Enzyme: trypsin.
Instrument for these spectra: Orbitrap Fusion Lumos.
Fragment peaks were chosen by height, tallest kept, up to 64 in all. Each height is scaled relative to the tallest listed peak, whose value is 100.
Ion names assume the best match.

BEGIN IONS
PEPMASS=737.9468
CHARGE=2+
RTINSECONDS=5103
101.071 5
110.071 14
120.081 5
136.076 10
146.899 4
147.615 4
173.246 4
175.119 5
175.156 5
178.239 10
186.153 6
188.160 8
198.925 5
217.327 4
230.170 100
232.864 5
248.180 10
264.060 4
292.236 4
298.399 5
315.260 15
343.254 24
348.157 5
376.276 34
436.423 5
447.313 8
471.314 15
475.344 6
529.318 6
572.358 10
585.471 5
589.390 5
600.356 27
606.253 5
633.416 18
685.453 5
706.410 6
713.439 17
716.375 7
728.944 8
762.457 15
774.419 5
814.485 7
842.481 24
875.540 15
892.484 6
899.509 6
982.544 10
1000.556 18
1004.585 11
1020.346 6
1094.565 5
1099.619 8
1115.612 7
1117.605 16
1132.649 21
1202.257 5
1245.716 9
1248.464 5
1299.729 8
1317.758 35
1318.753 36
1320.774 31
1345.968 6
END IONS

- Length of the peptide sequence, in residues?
  Length: 9 residues.

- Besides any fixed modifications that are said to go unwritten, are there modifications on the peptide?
  Yep: a TMT 6/10/11-plex tag on the N-terminus and a TMT 6/10/11-plex tag on K9.

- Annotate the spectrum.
  101.071 immonium Q, 230.170 whole tag, 315.260 a1, 343.254 b1, 376.276 y1, 471.314 b2, 475.344 y2, 572.358 a3, 600.356 b3, 633.416 y4, 713.439 b4, 728.944 prec-H2O²⁺, 762.457 y5, 814.485 a5, 842.481 b5, 875.540 y6, 899.509 b6, 982.544 b7-H2O, 1000.556 b7, 1004.585 y7, 1099.619 b8, 1115.612 y8-NH3, 1132.649 y8

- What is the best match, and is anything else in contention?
  (tmt)-LQELEGTVK(tmt) (0.99)

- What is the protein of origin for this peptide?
  Myosin heavy chain 10 (MYH10, A0ABI7Z1Y0), residues 1822 to 1830.

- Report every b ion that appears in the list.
  b1, b2, b3, b4, b5, b6, b7 and b8.

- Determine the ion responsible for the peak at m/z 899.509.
  Peak at m/z 899.509, assigned b6: the first 6 residues (LQELEG), charge 1+.

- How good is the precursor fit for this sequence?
  That is an error of -1.2 ppm, since the calculated m/z is 737.9477.